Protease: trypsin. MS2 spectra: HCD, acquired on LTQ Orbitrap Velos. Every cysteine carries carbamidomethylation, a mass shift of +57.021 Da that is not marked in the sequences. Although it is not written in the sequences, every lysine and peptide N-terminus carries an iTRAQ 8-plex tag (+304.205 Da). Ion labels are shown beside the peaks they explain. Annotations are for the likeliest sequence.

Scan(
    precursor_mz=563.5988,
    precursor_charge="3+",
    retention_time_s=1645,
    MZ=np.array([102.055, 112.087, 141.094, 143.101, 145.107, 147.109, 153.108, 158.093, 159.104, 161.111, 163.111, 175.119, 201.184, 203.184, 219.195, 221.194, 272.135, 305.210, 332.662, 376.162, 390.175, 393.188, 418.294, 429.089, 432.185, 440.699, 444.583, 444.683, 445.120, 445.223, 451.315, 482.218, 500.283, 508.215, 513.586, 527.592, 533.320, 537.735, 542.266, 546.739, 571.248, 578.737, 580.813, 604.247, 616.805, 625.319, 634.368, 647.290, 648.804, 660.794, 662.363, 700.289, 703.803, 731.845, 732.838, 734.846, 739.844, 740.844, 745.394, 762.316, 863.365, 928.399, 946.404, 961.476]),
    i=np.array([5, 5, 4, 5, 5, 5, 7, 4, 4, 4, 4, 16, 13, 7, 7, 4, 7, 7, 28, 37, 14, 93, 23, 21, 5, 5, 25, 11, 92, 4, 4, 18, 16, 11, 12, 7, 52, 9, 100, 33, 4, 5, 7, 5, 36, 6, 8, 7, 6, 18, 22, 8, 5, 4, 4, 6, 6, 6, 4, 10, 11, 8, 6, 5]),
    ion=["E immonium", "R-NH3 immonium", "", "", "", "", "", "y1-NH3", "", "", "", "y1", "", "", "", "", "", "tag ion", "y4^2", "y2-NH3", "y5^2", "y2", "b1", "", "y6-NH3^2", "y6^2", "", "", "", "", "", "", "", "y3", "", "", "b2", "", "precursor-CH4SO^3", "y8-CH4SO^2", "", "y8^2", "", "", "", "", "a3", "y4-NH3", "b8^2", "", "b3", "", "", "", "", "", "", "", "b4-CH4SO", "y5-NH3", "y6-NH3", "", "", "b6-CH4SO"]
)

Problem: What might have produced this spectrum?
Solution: LDEM[Oxidation]TDRDW[Dioxidation]R
Confidence in the match: 90%

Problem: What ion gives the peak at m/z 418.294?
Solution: mz=418.294; ion=b1; description=the first residue (L), charge 1+

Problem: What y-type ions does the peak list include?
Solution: y1, y2, y3, y4, y5, y6 and y8.

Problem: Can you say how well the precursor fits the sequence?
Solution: From the calculated m/z, 563.5999, an error of -1.9 ppm follows.